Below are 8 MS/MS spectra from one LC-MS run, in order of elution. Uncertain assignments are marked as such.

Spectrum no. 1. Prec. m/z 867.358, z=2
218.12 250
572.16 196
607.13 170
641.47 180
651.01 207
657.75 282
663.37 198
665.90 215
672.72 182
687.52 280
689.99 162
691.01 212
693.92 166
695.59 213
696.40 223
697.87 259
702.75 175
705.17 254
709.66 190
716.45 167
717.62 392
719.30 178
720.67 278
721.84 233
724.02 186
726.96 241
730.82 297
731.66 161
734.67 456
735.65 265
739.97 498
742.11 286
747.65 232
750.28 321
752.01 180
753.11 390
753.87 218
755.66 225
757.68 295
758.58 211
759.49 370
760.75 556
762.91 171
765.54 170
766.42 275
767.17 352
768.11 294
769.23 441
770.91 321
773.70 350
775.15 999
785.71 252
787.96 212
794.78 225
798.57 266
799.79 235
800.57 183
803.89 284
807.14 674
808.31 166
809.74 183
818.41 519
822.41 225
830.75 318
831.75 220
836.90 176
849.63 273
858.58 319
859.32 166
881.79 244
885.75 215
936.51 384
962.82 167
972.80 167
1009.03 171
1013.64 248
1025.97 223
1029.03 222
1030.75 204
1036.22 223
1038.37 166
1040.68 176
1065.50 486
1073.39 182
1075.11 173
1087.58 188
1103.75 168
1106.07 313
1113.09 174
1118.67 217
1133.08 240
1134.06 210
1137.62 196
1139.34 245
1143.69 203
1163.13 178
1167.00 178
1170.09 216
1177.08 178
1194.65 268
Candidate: PSPEEEEEGSGEGASSR (99%)
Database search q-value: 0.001
Measured neutral mass: 1732.701 Da
Annotated peaks: y7 (663.37) | y14²⁺ (726.96) | y8 (750.28) | y9 (807.14) | y9 iso1 (808.31) | precursor-H2O²⁺ (858.58) | y10 (936.51) | y11 (1065.50) | y12 (1194.65)

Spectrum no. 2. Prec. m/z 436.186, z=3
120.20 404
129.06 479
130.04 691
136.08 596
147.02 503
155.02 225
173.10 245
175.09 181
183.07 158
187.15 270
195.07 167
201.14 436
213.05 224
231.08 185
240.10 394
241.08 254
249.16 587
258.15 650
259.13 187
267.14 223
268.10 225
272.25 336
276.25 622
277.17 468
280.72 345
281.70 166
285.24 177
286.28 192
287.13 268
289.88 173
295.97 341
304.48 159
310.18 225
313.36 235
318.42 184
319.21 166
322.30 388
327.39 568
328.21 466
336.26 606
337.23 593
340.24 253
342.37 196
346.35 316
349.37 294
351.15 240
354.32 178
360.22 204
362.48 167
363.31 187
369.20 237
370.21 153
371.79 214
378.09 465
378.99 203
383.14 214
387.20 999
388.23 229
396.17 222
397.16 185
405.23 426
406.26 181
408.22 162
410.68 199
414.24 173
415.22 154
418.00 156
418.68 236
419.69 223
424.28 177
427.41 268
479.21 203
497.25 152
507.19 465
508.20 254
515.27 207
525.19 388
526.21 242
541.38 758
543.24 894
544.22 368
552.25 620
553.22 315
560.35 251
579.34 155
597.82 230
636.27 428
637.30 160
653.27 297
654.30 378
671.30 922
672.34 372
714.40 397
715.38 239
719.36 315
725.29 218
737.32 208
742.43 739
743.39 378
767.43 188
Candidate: EEHEETFEEK (99%)
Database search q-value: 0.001
Measured neutral mass: 1305.536 Da
Annotated peaks: Imm-F (120.20) | y1 (147.02) | a2 (231.08) | y2 (276.25) | y5²⁺ (327.39) | b6²⁺ or b3-H2O (378.09) | b3 (396.17) | y3 (405.23) | b4 or y8²⁺ (525.19) | y4 (552.25) | y5 (653.27) | b5 (654.30)

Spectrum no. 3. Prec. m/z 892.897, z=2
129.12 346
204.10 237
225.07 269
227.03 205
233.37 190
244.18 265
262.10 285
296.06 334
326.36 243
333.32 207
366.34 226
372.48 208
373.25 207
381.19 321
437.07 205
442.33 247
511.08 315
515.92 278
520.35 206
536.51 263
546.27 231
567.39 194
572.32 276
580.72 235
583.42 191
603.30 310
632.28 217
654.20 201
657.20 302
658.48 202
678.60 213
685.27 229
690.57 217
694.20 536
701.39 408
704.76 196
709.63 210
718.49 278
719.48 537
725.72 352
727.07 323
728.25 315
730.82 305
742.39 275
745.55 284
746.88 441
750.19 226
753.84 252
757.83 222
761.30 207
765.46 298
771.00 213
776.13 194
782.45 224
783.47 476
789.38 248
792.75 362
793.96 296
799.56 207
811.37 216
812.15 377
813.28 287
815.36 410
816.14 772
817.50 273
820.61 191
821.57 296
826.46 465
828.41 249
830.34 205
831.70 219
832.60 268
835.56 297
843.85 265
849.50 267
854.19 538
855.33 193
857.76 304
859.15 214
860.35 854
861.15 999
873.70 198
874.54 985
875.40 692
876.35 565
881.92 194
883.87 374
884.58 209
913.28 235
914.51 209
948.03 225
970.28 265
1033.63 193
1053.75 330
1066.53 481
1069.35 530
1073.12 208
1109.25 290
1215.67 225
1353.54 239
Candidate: SHAEYQVVEGDGDGGHK (30%)
Measured neutral mass: 1783.779 Da
Annotated peaks: y1-H2O (129.12) | b2 (225.07) | b3 (296.06) | y7 (685.27) | b13²⁺ (694.20) | y8 (742.39) | y14²⁺ (745.55) | b7 (815.36) | y16²⁺ (849.50) | precursor-H2O²⁺ (883.87) | y10 (970.28) | y11 (1069.35) | b11 (1215.67)

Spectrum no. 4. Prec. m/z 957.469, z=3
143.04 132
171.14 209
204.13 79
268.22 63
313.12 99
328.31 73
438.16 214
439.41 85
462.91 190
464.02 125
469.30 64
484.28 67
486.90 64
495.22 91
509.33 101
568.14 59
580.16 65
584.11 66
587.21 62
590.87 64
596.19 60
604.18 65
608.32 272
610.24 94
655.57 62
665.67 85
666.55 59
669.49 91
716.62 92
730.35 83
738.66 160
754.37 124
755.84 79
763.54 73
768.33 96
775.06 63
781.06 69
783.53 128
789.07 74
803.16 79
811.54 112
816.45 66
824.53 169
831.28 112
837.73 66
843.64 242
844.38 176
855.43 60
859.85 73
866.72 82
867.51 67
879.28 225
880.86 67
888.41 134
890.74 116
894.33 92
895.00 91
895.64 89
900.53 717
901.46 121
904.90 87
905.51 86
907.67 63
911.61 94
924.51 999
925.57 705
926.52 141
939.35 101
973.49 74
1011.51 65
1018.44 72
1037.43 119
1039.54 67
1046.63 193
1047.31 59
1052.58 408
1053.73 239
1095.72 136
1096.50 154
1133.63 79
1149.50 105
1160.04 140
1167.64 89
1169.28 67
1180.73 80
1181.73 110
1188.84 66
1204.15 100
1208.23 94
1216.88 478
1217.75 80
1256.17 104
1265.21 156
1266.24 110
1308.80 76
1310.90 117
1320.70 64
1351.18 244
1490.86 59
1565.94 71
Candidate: no confident match
Measured neutral mass: 2869.385 Da

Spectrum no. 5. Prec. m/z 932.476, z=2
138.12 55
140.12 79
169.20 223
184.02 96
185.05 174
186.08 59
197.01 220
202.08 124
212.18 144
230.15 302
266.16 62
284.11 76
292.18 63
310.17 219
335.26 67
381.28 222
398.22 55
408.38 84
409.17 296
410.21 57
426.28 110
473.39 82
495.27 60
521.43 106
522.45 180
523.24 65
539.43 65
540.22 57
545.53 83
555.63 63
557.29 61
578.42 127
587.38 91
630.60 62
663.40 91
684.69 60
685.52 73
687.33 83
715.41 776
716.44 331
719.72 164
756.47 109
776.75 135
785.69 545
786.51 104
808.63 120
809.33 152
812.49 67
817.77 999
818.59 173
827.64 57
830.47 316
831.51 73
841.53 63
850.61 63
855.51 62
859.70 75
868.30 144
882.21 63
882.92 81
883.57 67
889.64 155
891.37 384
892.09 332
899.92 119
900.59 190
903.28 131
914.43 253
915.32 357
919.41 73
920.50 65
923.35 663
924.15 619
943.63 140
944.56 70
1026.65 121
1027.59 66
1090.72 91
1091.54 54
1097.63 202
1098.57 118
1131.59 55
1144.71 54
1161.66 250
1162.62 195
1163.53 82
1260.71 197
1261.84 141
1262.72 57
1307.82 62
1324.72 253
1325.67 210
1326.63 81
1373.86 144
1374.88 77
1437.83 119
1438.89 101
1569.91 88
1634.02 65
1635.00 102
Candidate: QTPVLYAM[Oxidation]LDHSRSTK selected as M+1 (99%)
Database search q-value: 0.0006
Measured neutral mass: 1862.937 Da (M+1 peak)
Annotated peaks: a2 (202.08) | b2-H2O (212.18) | b2 (230.15) | b3-NH3 (310.17) | y3 (335.26) | a4 (398.22) | b4-H2O (408.38) | b4-NH3 (409.17) | b4-NH3 iso1 (410.21) | b4 (426.28) | y4-H2O (473.39) | b5-H2O (521.43) | b5-NH3 (522.45) | b5 (539.43) | y5 (578.42) | b6-NH3 (685.52) | y6 (715.41) | y6 iso1 (716.44) | b7-NH3 (756.47) | b14²⁺ or y14-H2O²⁺ (808.63) | y7-H2O (812.49) | y14²⁺ (817.77) | y7 (830.47) | y7 iso1 (831.51) | b8 (920.50) | precursor-H2O²⁺ (923.35) | y8 (943.63) | y8 iso1 (944.56) | y9 (1090.72) | y9 iso1 (1091.54) | b10-NH3 (1131.59) | y10-NH3 (1144.71) | y10 (1161.66) | y10 iso1 (1162.62) | y11 (1324.72) | y11 iso1 (1325.67) | y12 (1437.83) | y12 iso1 (1438.89) | y14 (1634.02)

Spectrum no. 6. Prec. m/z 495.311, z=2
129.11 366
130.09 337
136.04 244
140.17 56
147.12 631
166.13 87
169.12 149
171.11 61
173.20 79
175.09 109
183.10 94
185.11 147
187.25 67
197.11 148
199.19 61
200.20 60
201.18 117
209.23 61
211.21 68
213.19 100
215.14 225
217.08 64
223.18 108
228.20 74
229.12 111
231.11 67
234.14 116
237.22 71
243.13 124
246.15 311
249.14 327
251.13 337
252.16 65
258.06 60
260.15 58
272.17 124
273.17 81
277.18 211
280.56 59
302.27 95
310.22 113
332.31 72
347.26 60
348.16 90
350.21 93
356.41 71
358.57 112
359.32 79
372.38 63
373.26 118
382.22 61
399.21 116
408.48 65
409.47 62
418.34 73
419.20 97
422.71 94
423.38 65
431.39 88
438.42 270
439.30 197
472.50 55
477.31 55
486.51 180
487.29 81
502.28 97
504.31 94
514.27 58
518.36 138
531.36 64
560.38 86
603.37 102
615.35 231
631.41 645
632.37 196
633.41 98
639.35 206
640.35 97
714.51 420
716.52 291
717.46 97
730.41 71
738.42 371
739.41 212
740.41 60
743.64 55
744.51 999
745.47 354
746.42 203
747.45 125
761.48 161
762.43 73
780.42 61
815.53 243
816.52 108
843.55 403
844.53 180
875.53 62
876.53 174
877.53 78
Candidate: ELLKFIAR (45%); FRDVIIVK (20%)
The evidence is split between these peptides.
Measured neutral mass: 988.607 Da
Annotated peaks (best match): y1 (175.09) | a2 (215.14) | y2-H2O (228.20) | y2-NH3 (229.12) | b2 (243.13) | y2 (246.15) | b3 (356.41) | y3 (359.32) | precursor-H2O²⁺ (486.51) | b5 (631.41) | b5 iso1 (632.37) | y6-NH3 (730.41) | b6 (744.51) | b6 iso1 (745.47) | b7 (815.53) | b7 iso1 (816.52)

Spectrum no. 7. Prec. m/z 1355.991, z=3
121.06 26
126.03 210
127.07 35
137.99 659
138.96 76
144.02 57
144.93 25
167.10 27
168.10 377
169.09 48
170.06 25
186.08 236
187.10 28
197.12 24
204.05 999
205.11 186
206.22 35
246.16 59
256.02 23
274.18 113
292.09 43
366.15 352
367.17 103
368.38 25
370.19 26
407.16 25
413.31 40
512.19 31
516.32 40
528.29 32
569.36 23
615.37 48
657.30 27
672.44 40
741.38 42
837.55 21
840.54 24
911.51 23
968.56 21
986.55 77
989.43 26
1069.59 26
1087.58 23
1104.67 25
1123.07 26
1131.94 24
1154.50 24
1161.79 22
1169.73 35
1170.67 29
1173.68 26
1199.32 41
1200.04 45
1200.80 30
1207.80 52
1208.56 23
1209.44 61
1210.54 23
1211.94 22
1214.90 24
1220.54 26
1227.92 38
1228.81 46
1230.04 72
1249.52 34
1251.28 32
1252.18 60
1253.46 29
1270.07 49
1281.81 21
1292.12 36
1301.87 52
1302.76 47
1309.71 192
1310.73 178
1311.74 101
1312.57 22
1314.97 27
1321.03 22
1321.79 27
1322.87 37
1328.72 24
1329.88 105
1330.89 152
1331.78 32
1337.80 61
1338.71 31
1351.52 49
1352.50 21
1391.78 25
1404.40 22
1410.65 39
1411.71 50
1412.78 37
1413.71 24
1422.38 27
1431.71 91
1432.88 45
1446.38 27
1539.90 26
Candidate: unknown
Measured neutral mass: 4064.951 Da

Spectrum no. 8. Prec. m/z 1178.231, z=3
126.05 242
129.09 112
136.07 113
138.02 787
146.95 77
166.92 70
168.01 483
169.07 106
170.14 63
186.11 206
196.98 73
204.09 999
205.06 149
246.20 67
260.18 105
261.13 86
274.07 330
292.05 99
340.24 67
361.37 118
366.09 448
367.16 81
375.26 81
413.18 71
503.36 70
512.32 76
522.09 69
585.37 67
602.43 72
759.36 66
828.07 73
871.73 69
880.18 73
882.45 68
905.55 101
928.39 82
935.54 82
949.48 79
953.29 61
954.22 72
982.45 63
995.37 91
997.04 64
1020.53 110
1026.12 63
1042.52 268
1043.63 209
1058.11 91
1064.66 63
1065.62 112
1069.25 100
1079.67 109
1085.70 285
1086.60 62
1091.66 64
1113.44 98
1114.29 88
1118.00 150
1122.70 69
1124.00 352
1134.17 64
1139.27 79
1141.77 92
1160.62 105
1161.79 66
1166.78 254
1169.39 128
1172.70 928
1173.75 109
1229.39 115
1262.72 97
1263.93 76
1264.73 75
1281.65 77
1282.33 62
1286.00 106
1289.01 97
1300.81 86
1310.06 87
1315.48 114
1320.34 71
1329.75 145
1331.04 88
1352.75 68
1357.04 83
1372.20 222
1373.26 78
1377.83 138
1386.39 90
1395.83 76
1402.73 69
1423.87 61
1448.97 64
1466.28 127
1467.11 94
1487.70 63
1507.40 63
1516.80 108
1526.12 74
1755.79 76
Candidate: YPNQVYYRPVDQYSNQNNFVHDCVNITIK selected as M+1 (80%); YPNQVYYRPVDQYSN[Deamidated]QNNFVHDCVNITIK (10%); YPNQVYYRPVDQYSNQN[Deamidated]NFVHDCVNITIK (5%)
Deamidation and a 13C precursor both add about 1 Da.
Measured neutral mass: 3531.671 Da (M+1 peak)
Annotated peaks (best match): y1-H2O (129.09) | Imm-Y (136.07) | y1 (146.95) | y2 (260.18) | y3 (361.37) | b3 (375.26) | b4 (503.36) | b5-NH3 (585.37) | b5 (602.43) | y15²⁺ (880.18) | y8 (905.55) | b7 (928.39) | b15-H2O²⁺ (935.54) | y9 (1042.52) | y9 iso1 (1043.63) | b26³⁺ (1058.11) | b17²⁺ (1065.62) | y18²⁺ (1069.25) | b18-H2O²⁺ (1113.44) | b18²⁺ (1122.70) | y28³⁺ (1124.00) | y10 (1141.77) | b10-H2O (1262.72) | b11 (1395.83) | y12 (1402.73) | y13 (1516.80) | b14-H2O (1755.79)

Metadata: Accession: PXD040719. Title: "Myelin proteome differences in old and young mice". Material from Mus musculus was analysed. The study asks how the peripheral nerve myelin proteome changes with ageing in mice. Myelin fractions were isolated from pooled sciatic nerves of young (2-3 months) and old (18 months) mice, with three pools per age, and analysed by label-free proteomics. Digestion protease: trypsin. Acquisition: HCD on Orbitrap Fusion Lumos. The fragment scans are low resolution (about ±0.5 m/z).